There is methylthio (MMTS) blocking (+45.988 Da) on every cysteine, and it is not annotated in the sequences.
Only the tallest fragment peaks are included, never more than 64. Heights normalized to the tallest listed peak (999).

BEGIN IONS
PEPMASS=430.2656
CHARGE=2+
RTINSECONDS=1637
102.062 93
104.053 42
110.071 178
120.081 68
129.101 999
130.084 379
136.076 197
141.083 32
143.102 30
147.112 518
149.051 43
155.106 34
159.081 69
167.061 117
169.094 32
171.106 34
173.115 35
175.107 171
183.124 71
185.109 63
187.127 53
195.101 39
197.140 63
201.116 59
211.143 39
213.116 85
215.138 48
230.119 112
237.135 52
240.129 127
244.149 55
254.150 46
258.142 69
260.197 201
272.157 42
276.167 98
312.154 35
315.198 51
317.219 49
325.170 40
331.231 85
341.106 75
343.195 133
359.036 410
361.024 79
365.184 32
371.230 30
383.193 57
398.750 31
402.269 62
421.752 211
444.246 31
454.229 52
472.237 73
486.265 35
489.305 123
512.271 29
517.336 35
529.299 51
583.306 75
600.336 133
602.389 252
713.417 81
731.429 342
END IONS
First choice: KELSAALK
Certainty: 99%
Competing matches: none
Mods: none
Chemical formula: C38H70N10O12
Protein: Annexin A2 (ANXA2, P17785)
Protein's organism: Gallus gallus
Precursor neutral mass: 858.517 Da
Ions assigned: 129.101 -> y1-H2O+; 147.112 -> y1+; 258.142 -> b2+; 260.197 -> y2+; 331.231 -> y3+; 343.195 -> internal LSAA; 371.230 -> b3+; 402.269 -> y4+; 421.752 -> precursor-NH3++; 489.305 -> y5+; 512.271 -> b5-NH3+; 529.299 -> b5+; 583.306 -> b6-NH3+; 600.336 -> b6+; 602.389 -> y6+; 713.417 -> b7+; 731.429 -> y7+

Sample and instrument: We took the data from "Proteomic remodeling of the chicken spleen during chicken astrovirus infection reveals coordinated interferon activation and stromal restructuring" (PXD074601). The origin of the sample is Gallus gallus. Sample details: strain: specific-pathogen-free White Leghorn; material: spleen; time: 4 days post-infection. Proteolysis: trypsin. The measurements were made on Q Exactive.